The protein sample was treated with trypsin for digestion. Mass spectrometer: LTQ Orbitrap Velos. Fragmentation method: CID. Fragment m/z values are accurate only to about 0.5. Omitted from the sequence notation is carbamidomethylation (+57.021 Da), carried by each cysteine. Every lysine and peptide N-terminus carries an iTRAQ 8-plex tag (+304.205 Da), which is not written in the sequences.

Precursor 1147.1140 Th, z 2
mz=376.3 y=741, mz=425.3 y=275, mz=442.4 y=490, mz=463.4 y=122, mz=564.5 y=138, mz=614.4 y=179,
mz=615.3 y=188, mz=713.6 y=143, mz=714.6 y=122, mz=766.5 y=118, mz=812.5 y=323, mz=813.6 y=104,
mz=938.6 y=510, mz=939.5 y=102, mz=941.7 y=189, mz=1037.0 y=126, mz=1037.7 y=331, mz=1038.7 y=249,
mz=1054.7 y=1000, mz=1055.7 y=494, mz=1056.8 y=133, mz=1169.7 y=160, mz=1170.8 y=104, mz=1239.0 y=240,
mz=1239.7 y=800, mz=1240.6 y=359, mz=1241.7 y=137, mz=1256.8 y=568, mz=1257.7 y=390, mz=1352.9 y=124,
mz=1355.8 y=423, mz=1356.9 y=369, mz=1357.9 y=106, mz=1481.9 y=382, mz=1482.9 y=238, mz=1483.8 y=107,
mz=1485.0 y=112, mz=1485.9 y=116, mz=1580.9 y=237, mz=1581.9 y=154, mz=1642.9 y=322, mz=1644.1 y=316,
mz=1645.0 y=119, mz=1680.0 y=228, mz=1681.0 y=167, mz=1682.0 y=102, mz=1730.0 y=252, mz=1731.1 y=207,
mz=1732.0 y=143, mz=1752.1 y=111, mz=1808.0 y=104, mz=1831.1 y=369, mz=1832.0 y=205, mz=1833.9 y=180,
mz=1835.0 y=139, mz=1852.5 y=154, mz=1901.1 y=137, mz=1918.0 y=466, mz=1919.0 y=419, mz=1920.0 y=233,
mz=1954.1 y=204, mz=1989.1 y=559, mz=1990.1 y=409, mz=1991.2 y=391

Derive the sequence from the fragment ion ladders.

Precursor m/z = 1147.1140, charge = 2+, neutral mass = 2292.213 Da.

The y-ion series, read from the C-terminus, with a start of 19.018 (water plus a proton):
y 442.4: +423.4 = a stretch of undetermined residues
y 614.4: +172.0 = a gap that fits A + T, or D + G (order open)
y 713.6: +99.2 = V
y 812.5: +98.9 = V
y 941.7: +129.2 = E
y 1054.7: +113.0 = L/I
y 1169.7: +115.0 = D
y 1256.8: +87.1 = S
y 1355.8: +99.0 = V
y 1485.0: +129.2 = E
y 1642.9: +157.9 = a gap that fits A + S, or G + T (order open)
y 1730.0: +87.1 = S
y 1831.1: +101.1 = T
y 1918.0: +86.9 = S
From the last y ion to the whole peptide (MH+): 375.2 = A with the terminal +304.21

b series, read from the N-terminus, starting from a proton (1.007):
b1 376.3: +375.3 = A with the terminal +304.21
b2 463.4: +87.1 = S
b3 564.5: +101.1 = T
b 938.6: +374.1 = a stretch of undetermined residues
b 1037.7: +99.1 = V
b 1239.7: +202.0 = a gap that fits A + M, or D + S, or T + T (order open)
b 1352.9: +113.2 = L/I
b 1481.9: +129.0 = E
b 1580.9: +99.0 = V
b 1680.0: +99.1 = V

The steps fix ASTS<gap 157.9>EVSDLEVV<gap 172.0><gap 423.4>, where a mass stands for residues that they leave open. I and L are not distinguished.

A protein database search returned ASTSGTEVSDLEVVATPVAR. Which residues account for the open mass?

157.9 = GT (calculated 158.069)
172.0 = AT (calculated 172.085)
423.4 = PVAR (calculated 423.259)
Whole peptide: calculated 2292.212 Da, measured 2292.213.

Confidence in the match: 99%
Fragment assignments: 442.4 = y4, 614.4 = y6 +AT, 713.6 = y7 +V, 812.5 = y8 +V, 941.7 = y9 +E, 1054.7 = y10 +L, 1169.7 = y11 +D, 1256.8 = y12 +S, 1355.8 = y13 +V, 1485.0 = y14 +E, 1642.9 = y16 +GT, 1730.0 = y17 +S, 1831.1 = y18 +T, 1918.0 = y19 +S, 376.3 = b1 +A, 463.4 = b2 +S, 564.5 = b3 +T, 938.6 = b7, 1037.7 = b8 +V, 1239.7 = b10 +SD, 1352.9 = b11 +L, 1481.9 = b12 +E, 1580.9 = b13 +V, 1680.0 = b14 +V, 425.3 = y4-NH3, 1901.1 = y19-NH3, 813.6 = y8 iso1, 939.5 = b7 iso1, 1038.7 = b8 iso1, 1055.7 = y10 iso1, 1170.8 = y11 iso1, 1240.6 = b10 iso1, 1257.7 = y12 iso1, 1356.9 = y13 iso1, 1482.9 = b12 iso1, 1485.9 = y14 iso1, 1581.9 = b13 iso1, 1644.1 = y16 iso1, 1681.0 = b14 iso1, 1731.1 = y17 iso1, 1832.0 = y18 iso1, 1919.0 = y19 iso1